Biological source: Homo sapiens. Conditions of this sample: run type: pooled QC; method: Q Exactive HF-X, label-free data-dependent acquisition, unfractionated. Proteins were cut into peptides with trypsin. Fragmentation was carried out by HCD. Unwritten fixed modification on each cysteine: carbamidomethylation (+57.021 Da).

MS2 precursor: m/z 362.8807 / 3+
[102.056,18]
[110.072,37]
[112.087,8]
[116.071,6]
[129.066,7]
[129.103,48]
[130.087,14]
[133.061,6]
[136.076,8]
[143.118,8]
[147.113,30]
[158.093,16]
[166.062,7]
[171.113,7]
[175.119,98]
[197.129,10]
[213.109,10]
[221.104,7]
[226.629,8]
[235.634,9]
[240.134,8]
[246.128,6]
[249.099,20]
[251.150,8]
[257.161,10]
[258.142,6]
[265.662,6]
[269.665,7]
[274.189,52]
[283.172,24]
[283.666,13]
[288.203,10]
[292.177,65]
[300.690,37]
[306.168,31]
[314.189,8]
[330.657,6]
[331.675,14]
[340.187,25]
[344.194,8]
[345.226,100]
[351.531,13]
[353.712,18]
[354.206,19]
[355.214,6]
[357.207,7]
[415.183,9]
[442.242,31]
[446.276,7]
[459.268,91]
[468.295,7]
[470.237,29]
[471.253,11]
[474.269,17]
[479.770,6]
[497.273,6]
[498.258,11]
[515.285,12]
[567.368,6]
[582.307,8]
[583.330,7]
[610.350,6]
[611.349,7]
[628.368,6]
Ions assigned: 175.12 y1 +R, 274.19 y2 +V, 345.23 y3 +A, 459.27 y4 +N, 479.77 y8^2+, 129.10 b2^2+ +KK, 515.29 b4 +EE, 628.37 b5 +L, 158.09 y1-NH3, 257.16 y2-NH3, 442.24 y4-NH3, 471.25 y8-NH3^2+, 497.27 b4-H2O, 498.26 b4-NH3, 357.21 precursor-NH3^3+, 143.12 internal AV-CO, 171.11 internal AV, 102.06 immonium E, 112.09 immonium R-NH3
Potential peptides:
1. KKEELNAVR (99%)
Mods: none
Molecular formula: C46H83N15O15
Precursor error: +0.9 ppm
Explained intensity: 47%
Backbone bonds with an ion: 7 of 8
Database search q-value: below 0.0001
Observed mass: 1085.620 Da